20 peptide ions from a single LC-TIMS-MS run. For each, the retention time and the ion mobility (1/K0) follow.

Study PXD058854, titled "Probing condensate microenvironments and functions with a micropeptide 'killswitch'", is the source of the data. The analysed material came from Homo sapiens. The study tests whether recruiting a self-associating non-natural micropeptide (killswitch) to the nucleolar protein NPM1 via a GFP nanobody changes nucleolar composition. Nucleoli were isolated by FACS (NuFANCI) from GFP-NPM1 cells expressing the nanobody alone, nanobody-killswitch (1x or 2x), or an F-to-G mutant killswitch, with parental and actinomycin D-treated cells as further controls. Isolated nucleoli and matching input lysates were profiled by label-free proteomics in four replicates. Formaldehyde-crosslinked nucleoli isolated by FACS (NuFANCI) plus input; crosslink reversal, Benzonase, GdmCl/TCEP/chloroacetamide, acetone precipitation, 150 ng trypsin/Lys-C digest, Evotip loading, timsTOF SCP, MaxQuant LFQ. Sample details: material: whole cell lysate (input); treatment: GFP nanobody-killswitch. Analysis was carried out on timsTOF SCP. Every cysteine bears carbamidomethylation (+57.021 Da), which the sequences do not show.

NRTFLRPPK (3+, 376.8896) RT 15.6 min; 1/K0 = 0.690
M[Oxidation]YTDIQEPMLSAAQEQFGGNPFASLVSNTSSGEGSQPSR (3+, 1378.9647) RT 57.2 min; 1/K0 = 1.225
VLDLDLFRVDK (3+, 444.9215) RT 46.1 min; 1/K0 = 0.746
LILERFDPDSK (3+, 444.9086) RT 32.8 min; 1/K0 = 0.763
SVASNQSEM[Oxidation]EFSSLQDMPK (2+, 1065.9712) RT 34.7 min; 1/K0 = 1.186
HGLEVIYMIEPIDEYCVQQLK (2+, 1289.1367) RT 54.0 min; 1/K0 = 1.350
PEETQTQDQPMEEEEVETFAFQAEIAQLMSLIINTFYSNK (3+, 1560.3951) RT 66.2 min; 1/K0 = 1.314
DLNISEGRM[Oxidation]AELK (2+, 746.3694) RT 29.7 min; 1/K0 = 1.047
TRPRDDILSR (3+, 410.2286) RT 14.4 min; 1/K0 = 0.702
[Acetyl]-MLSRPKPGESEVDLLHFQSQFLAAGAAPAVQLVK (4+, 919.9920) RT 57.4 min; 1/K0 = 1.145
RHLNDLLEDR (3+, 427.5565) RT 22.1 min; 1/K0 = 0.732
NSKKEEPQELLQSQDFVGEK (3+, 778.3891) RT 31.1 min; 1/K0 = 0.936
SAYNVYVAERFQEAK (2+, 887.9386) RT 31.3 min; 1/K0 = 1.184
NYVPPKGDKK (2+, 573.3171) RT 10.7 min; 1/K0 = 0.897
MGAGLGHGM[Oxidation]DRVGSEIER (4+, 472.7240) RT 26.0 min; 1/K0 = 0.818
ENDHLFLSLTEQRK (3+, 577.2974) RT 33.1 min; 1/K0 = 0.869
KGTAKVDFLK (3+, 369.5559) RT 18.6 min; 1/K0 = 0.755
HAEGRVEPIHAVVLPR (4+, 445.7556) RT 25.8 min; 1/K0 = 0.856
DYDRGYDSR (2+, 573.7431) RT 11.5 min; 1/K0 = 0.895
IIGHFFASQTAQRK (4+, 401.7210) RT 23.7 min; 1/K0 = 0.748